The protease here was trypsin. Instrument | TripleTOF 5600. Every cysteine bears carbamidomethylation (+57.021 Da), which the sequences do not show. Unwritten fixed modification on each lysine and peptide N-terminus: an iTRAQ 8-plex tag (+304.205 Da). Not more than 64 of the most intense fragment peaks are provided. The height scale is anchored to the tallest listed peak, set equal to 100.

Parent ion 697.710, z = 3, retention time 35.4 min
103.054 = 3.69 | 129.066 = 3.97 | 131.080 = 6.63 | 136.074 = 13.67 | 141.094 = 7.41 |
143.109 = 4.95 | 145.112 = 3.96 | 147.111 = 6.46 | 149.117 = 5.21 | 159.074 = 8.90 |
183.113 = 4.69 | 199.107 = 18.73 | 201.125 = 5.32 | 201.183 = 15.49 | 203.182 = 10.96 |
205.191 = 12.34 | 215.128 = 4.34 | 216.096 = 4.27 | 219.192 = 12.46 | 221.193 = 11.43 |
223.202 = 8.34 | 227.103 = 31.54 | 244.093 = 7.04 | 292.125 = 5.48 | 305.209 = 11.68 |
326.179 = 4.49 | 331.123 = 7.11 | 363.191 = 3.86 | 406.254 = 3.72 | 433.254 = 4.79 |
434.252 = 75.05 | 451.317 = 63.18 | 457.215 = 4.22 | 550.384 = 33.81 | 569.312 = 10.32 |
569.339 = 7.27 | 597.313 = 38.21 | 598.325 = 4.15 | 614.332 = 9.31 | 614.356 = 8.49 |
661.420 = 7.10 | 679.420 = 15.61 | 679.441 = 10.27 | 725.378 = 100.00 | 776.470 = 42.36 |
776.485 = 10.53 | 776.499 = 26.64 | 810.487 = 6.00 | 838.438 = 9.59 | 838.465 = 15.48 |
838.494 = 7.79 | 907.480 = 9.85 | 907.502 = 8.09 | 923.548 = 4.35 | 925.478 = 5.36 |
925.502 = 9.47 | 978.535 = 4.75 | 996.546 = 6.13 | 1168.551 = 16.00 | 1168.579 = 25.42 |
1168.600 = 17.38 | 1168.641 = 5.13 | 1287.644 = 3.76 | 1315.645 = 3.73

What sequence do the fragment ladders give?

The precursor has m/z 697.710 and charge 3+, which gives a neutral mass of 2090.108 Da.

Series: y; read from: C-terminus; start: water plus a proton (19.018):
y1 451.317: +432.299 = K(+304.21)
y2 550.384: +99.067 = V
y3 679.420: +129.036 = E
y4 776.485: +97.065 = P
y5 923.548: +147.063 = F
Last y ion to MH+: 1167.57 = an open gap

Start at 1.007 (a proton) and follow the b series from the N-terminus:
b1 434.252: +433.245 = E with the terminal +304.21
b2 597.313: +163.061 = Y
b3 725.378: +128.065 = Q
b4 838.465: +113.087 = L/I
b5 925.502: +87.037 = S
b6 996.546: +71.044 = A
b8 1168.579: +172.033 = possibly D + G (order not shown)
b9 1315.645: +147.066 = F

That gives EYQLSA<gap 172.033>FPEVK; these steps do not settle the rest. Any L could be I.

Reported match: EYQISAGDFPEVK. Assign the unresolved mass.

- GD: calculated 172.048, observed 172.033
Whole peptide: calculated 2090.115 Da, measured 2090.108.

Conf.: secure
Fragment annotation: [(129.066, "int(AG)"), (136.074, "Imm-Y"), (183.113, "int(IS-H2O)"), (199.107, "int(PE-CO)"), (201.125, "int(IS)"), (216.096, "int(SAG)"), (227.103, "int(PE)"), (244.093, "int(AGD)"), (331.123, "int(SAGD)"), (406.254, "a1"), (434.252, "b1"), (451.317, "y1"), (550.384, "y2"), (597.313, "b2"), (661.420, "y3-H2O"), (679.420, "y3"), (725.378, "b3"), (776.485, "y4"), (838.465, "b4"), (907.480, "b5-H2O"), (923.548, "y5"), (925.502, "b5"), (978.535, "b6-H2O"), (996.546, "b6"), (1168.579, "b8"), (1287.644, "a9"), (1315.645, "b9")]